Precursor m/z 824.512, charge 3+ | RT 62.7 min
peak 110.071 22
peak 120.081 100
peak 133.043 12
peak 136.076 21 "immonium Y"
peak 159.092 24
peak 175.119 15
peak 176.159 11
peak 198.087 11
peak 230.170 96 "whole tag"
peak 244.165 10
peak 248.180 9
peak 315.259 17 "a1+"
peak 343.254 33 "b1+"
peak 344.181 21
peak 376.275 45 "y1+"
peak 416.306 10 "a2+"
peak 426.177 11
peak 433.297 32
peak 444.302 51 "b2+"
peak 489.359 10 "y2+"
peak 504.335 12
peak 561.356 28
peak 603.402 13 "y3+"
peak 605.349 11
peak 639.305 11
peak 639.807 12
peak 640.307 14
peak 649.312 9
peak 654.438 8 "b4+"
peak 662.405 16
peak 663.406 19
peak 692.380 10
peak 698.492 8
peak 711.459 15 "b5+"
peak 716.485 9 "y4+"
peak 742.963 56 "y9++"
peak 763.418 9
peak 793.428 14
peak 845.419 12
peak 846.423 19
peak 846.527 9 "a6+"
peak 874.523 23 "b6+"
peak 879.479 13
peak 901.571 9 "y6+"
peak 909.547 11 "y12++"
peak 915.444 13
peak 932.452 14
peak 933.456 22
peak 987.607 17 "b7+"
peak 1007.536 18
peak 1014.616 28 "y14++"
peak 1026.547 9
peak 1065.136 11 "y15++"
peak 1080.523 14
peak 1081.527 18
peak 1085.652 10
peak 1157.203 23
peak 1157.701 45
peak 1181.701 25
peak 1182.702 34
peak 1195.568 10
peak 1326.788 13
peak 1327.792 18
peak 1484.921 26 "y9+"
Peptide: [TMT6plex]-LTPIGYIPK[TMT6plex]ENALNLK[TMT6plex], secure, 99%
Molecular formula: C107[13C]12H198N23[15N]3O29; Calculated mass: 2470.5132 Da; Backbone bonds with an ion: 11 of 15; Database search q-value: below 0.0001; Source protein: Phosphoenolpyruvate carboxykinase, cytosolic [GTP] (Pck1, Q9Z2V4); Location: 552-567; Order not fixed by the main ion series: P3-I4, P8-E10, N11-A12

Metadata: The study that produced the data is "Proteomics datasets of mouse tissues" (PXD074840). The origin of the sample is Mus musculus. Recorded for this sample: strain: C57BL/6N; sex: male and female mixed in TMT set. The sample was digested using trypsin. Instrument used: Orbitrap Exploris 240. Fragmentation used: HCD.